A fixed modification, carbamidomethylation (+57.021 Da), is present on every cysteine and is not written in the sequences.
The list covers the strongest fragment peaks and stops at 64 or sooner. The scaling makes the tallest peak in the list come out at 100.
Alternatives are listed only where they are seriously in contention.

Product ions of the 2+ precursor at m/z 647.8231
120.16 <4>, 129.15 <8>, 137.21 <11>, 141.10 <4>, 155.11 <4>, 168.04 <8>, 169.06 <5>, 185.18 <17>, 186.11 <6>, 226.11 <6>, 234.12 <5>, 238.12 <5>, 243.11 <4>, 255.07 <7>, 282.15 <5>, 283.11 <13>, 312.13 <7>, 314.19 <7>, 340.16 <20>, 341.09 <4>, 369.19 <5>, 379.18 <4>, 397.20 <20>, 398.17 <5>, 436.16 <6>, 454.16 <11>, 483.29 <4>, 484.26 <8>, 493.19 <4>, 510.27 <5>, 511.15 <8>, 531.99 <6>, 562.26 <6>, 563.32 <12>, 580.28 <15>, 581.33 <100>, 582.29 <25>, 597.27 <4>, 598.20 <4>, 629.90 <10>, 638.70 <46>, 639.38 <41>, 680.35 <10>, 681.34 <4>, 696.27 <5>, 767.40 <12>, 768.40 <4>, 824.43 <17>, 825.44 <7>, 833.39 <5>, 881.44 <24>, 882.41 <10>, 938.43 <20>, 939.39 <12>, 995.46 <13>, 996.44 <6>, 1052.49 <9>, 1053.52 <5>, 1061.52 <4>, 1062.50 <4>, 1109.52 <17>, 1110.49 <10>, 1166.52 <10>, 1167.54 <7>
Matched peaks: 185.18 [y1+]; 226.11 [b3-NH3+]; 243.11 [b3+]; 282.15 [b4-H2O+]; 283.11 [b4-NH3+]; 314.19 [y2+]; 340.16 [b5-NH3+]; 397.20 [b6-NH3+]; 398.17 [b6-NH3+ isotope]; 454.16 [b7-NH3+]; 484.26 [y4+]; 510.27 [b8-H2O+]; 511.15 [b8-NH3+]; 563.32 [y5-H2O+]; 581.33 [y5+]; 582.29 [y5+ isotope]; 597.27 [b9-H2O+]; 638.70 [p-H2O++]; 680.35 [y6+]; 681.34 [y6+ isotope]; 696.27 [b10-H2O+]; 767.40 [y7+]; 768.40 [y7+ isotope]; 824.43 [y8+]; 825.44 [y8+ isotope]; 881.44 [y9+]; 882.41 [y9+ isotope]; 938.43 [y10+]; 939.39 [y10+ isotope]; 995.46 [y11+]; 996.44 [y11+ isotope]; 1052.49 [y12+]; 1053.52 [y12+ isotope]; 1109.52 [y13+]; 1110.49 [b14+]; 1166.52 [y14+]; 1167.54 [y14+ isotope]
Sequences that fit:
- QGGGGGGGSVPGIER(+10) (99%)
Chemical formula: C45[13C]6H85N15[15N]4O20
Matched intensity: 73%
Bonds covered: 13 of 14
Protein match: Heterogeneous nuclear ribonucleoprotein M (HNRNPM, P52272)
Protein positions: 389-403
Species: Homo sapiens
Measured neutral mass: 1293.632 Da
Order taken from the database: G12-I13

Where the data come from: Organism(s): Homo sapiens. The mass spectrometer was Orbitrap Fusion. MS2 resolution: low (0.5 m/z tolerance).